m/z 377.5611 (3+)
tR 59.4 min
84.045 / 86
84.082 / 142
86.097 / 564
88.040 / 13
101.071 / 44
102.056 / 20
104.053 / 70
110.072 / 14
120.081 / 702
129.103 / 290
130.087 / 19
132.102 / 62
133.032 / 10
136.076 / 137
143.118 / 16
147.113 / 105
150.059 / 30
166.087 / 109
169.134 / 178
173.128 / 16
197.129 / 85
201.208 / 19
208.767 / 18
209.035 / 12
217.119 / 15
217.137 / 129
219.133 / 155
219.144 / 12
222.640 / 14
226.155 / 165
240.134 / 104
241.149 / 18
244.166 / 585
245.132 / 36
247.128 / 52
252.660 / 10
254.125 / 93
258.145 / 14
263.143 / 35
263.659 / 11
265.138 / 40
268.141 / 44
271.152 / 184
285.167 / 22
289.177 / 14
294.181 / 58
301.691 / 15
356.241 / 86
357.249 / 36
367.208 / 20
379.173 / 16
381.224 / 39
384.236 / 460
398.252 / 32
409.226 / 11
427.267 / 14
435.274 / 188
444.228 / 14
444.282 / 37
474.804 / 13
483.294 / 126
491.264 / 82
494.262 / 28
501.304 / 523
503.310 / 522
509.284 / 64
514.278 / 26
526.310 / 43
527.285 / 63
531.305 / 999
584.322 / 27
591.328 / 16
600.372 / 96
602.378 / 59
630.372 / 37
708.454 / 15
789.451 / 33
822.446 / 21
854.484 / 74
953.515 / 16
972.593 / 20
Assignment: NRLFVGSIPK, 0.99
Intensity explained: 71%; Cleavages seen: 8 of 9; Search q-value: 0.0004; Neutral mass: 1129.661 Da; Residues whose order the peaks leave open: N1-R2
Peak assignments:
mz,ion
84.082,imm(K-NH3)
86.097,imm(L/I)
120.081,imm(F)
129.103,y(1)-H2O
130.087,y(1)-NH3
147.113,y(1)
226.155,y(2)-H2O
240.134,int GSI-H2O
244.166,y(2)
254.125,b(2)-NH3
258.145,int GSI
271.152,b(2)
356.241,a(3)
357.249,y(3)
367.208,b(3)-NH3
384.236,b(3)
444.282,y(4)
483.294,y(5)-H2O
501.304,y(5)
503.310,a(4)
514.278,b(4)-NH3
531.305,b(4)
600.372,y(6)
602.378,a(5)
630.372,b(5)

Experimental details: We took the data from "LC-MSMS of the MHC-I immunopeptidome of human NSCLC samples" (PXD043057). Sampled organism(s): Homo sapiens. Sample conditions: material: lung tumor tissue; clinical group: non-small cell lung carcinoma; extract: MHC class I immunoprecipitation (W6/32), eluted peptides. Note that the peptides were measured with no protease digestion. The peptides were measured on orbitrap.